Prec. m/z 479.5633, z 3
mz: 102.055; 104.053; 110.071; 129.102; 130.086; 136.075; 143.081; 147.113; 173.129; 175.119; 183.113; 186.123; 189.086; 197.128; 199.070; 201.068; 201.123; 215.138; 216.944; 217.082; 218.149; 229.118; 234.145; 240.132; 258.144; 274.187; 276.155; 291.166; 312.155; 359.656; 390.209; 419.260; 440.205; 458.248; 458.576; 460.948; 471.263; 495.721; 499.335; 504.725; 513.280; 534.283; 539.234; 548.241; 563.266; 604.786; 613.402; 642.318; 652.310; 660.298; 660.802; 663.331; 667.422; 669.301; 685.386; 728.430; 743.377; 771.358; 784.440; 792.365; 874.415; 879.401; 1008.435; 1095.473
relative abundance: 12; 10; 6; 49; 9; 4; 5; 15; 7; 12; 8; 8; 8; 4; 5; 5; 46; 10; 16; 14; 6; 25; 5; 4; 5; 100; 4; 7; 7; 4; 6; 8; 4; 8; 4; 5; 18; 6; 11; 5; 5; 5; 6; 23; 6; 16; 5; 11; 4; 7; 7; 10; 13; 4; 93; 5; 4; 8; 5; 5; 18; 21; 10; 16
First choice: VELSESEEDKGSK (99%)
Chemical formula: C58H97N15O27
Calculated mass: 1435.6678 Da
Share of listed intensity explained: 40%
Backbone bonds with an ion: 12 of 12
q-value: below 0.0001
Protein match: Serine/arginine repetitive matrix protein 1 (Srrm1, Q52KI8)
Observed mass: 1435.668 Da
Fragment ions:
m/z 147.113: y_1
m/z 234.145: y_2
m/z 291.166: y_3
m/z 419.260: y_4
m/z 534.283: y_5
m/z 663.331: y_6
m/z 792.365: y_7
m/z 879.401: y_8
m/z 440.205: y_8^2
m/z 1008.435: y_9
m/z 504.725: y_9^2
m/z 1095.473: y_10
m/z 548.241: y_10^2
m/z 604.786: y_11^2
m/z 669.301: y_12^2
m/z 229.118: b_2
m/z 129.102: y_1-18
m/z 130.086: y_1-17
m/z 495.721: y_9-18^2
m/z 539.234: y_10-18^2
m/z 660.298: y_12-18^2
m/z 660.802: y_12-17^2
m/z 201.123: a_2
m/z 102.055: imm E
Apparently also in the isolation window: RDLQEEPAPVRK, charge 3, m/z 479.93; its peaks: y_4 499.335, b_5 642.318, y_6 667.422, b_6 771.358

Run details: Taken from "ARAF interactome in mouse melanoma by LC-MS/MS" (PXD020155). The sample material stems from Mus musculus. Sample details: strain: NRAS-mutated mouse melanoma cells; material: cultured melanoma cells; medium: HAM F-12 with 10% fetal bovine serum; extract: anti-ARAF immunoprecipitation, on-bead tryptic digest. The peptides come from proteins digested with trypsin. Run on Q Exactive HF-X, fragmented with HCD.